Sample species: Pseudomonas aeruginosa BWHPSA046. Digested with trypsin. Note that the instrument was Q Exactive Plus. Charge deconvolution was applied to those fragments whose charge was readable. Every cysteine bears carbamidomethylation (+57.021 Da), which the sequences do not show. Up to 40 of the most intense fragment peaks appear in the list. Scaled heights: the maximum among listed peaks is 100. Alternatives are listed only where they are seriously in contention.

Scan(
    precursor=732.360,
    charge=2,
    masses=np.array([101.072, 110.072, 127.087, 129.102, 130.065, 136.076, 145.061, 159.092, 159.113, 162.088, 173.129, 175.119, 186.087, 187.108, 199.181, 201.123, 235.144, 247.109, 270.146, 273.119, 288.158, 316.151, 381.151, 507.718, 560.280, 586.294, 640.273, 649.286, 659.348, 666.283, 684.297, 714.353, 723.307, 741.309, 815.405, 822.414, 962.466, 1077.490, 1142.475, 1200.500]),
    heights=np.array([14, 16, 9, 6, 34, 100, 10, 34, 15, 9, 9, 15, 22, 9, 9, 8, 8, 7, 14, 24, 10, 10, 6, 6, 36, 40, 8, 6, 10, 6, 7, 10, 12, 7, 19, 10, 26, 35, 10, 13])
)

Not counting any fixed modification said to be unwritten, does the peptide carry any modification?
No.

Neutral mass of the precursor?
1462.705 Da, found by subtracting 1.00728 from the m/z and multiplying the difference by 2.

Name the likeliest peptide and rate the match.
SVTVDFTQPEGQR [confident]

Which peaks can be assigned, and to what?
101.07 is Imm-Q, 159.11 is a2, 175.12 is y1, 187.11 is b2, 270.15 is b3-H2O, 288.16 is b3, 316.15 is internal TVD, 586.29 is y5, 714.35 is y6, 815.41 is y7, 962.47 is y8, 1077.49 is y9

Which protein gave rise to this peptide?
CaiB/BaiF CoA-transferase family protein (bbsF_1, A0A069Q988), residues 76 to 88; it is shared, with other genes numbering 7.